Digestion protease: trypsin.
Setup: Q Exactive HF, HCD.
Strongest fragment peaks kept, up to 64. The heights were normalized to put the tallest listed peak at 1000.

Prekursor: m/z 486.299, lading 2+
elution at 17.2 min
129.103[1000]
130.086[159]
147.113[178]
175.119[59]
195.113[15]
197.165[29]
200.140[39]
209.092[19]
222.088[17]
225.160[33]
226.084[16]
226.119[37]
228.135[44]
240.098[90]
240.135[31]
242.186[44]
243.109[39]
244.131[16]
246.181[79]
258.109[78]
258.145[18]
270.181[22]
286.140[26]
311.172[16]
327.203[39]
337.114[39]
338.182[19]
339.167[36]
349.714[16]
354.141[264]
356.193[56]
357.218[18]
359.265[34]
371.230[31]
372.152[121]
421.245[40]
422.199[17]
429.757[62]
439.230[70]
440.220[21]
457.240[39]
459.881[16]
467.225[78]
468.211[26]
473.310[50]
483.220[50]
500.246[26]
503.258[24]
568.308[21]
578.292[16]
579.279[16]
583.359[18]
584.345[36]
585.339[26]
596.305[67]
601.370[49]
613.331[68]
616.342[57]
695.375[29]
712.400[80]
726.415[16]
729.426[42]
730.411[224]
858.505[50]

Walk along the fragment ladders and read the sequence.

At charge 2+, a precursor m/z of 486.299 gives a neutral mass of 970.583 Da.

y ladder, read from the C-terminal end, beginning with water plus a proton (19.018):
y1 147.113: +128.095 = K
y2 246.181: +99.068 = V
y3 359.265: +113.084 = L/I
y4 473.310: +114.045 = N
y5 601.370: +128.060 = Q
y6 730.411: +129.041 = E
y7 858.505: +128.094 = K
Interval from the last y ion to the full peptide (MH+): 113.09 = L/I

b series, read from the N-terminus, beginning at a proton (1.007):
b2 242.186: +241.179 = a gap consistent with K + L/I
b3 371.230: +129.044 = E
b5 613.331: +242.101 = a gap consistent with N + Q
b6 726.415: +113.084 = L/I
MH+ - H2O - last b ion: 227.17 = a gap consistent with K + V

The peptide LKEQNLVK is the match, with a theoretical mass of 970.581 Da. The ladders do not distinguish L from I.

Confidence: 0.99
Matched peaks:
129.103 y1-H2O
130.086 y1-NH3
147.113 y1
225.160 b2-NH3
242.186 b2
246.181 y2
327.203 internal NLV
354.141 internal EQN-H2O
356.193 internal QNL
359.265 y3
371.230 b3
372.152 internal EQN
421.245 y7-NH3++
429.757 y7++
473.310 y4
500.246 internal KEQN
584.345 y5-NH3
585.339 a5
596.305 b5-NH3
601.370 y5
613.331 b5
712.400 y6-H2O
726.415 b6
730.411 y6
858.505 y7